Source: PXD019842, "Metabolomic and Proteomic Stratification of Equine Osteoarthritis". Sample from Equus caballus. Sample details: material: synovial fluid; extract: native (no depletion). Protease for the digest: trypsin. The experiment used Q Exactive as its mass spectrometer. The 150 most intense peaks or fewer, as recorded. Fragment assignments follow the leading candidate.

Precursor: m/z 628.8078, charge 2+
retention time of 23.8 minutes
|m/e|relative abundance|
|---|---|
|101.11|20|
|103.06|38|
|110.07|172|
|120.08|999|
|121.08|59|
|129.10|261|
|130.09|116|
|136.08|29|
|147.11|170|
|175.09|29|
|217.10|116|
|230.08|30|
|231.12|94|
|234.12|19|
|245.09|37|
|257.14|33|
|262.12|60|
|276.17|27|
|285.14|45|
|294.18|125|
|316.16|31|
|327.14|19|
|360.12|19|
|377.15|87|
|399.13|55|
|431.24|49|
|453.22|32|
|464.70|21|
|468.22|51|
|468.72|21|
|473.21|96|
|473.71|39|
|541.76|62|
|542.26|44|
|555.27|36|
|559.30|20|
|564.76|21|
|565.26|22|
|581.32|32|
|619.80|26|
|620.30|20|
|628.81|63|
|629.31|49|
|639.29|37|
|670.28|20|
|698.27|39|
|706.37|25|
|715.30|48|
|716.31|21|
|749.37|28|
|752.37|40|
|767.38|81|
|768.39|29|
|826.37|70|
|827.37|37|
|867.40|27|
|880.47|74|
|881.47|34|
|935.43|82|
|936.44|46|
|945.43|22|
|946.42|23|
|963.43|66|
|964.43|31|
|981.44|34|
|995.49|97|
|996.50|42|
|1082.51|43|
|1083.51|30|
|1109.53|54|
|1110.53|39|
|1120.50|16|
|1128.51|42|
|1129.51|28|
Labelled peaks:
101.11 immonium K
110.07 immonium H
120.08 immonium F
121.08 immonium F 13C
129.10 y_1-H2O
130.09 y_1-NH3
147.11 y_1
230.08 internal-ND
234.12 a_2
245.09 b_2-NH3
257.14 internal-HF-CO
262.12 b_2
276.17 y_2-H2O
285.14 internal-HF
294.18 y_2
360.12 b_3-NH3
377.15 b_3
431.24 y_3
473.21 b_8-H2O 2+
473.71 b_8-H2O 2+ 13C
555.27 y_9 2+
619.80 precursor-H2O 2+
620.30 precursor-H2O 2+ 13C
628.81 precursor 2+
629.31 precursor 2+ 13C
670.28 a_6
698.27 b_6
749.37 y_6-H2O
767.38 y_6
768.39 y_6 13C
826.37 b_7
827.37 b_7 13C
880.47 y_7
881.47 y_7 13C
935.43 a_8
936.44 a_8 13C
945.43 b_8-H2O
963.43 b_8
964.43 b_8 13C
995.49 y_8
996.50 y_8 13C
1109.53 y_9
1110.53 y_9 13C
Leading candidate: FNDLGEKHFK with a sodium ion in place of a proton (+21.982 Da) (unlocalised)
Certainty: very likely
Protein's organism: Equus caballus
Measured neutral mass: 1255.601 Da